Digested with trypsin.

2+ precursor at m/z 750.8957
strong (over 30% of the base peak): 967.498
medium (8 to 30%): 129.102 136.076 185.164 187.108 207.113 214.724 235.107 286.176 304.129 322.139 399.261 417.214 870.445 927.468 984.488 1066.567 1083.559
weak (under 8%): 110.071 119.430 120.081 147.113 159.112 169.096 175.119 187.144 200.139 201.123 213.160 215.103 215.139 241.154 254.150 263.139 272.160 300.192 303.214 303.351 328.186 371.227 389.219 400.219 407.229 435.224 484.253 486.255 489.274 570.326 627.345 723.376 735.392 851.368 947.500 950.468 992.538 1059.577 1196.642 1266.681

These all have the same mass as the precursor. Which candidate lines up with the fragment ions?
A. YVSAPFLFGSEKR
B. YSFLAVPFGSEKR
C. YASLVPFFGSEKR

The answer is C. Matched ions (b and y): 4 for A, 3 for B and 11 for C.

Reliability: high, 99%
Peak identities:
- y1+, 175.119
- y2+, 303.214
- y6+, 723.376
- y7+, 870.445
- y8+, 967.498
- y8++, 484.253
- y9+, 1066.567
- y11+, 1266.681
- b2+, 235.107
- b3+, 322.139
- b4+, 435.224
- y8-NH3+, 950.468
- b3-H2O+, 304.129
- b4-H2O+, 417.214
- a2+, 207.113
- a4+, 407.229
- int(LV-CO), 185.164
- int(SL), 201.123
- int(LV), 213.160
- int(ASL-H2O), 254.150
- int(ASL), 272.160
- int(SLV), 300.192
- int(ASLV), 371.227
- imm. F, 120.081
- imm. Y, 136.076